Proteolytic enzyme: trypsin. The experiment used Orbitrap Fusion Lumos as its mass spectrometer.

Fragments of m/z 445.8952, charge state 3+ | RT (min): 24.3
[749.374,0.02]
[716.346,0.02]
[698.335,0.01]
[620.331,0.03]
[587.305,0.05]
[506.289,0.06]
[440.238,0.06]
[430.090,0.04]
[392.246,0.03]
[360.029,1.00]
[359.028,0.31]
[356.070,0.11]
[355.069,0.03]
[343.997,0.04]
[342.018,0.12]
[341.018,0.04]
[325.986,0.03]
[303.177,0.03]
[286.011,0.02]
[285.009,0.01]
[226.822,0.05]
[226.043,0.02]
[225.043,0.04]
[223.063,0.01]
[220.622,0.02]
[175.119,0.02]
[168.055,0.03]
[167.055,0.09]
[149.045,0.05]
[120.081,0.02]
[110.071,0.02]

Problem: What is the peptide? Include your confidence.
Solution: (+304.21)-SNNEFHQR
Confidence in the match: 0.99

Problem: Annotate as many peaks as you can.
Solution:
immonium H 110.071
immonium F 120.081
y1 175.119
y3(2+) 220.622
y2 303.177
b1 392.246
y3 440.238
b2 506.289
y4 587.305
b3 620.331
y5-H2O 698.335
y5 716.346
b4 749.374